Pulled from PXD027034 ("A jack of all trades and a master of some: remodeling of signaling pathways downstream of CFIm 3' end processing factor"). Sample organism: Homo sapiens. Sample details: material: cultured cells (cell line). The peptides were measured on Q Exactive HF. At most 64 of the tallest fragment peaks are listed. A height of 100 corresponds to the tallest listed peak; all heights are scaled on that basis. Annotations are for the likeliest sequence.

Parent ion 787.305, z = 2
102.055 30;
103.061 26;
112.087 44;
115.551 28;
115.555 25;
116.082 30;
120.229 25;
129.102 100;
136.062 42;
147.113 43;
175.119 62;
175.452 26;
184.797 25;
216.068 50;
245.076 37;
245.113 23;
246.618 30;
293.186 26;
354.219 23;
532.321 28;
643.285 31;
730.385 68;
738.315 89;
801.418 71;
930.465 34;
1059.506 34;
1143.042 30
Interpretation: no peptide assigned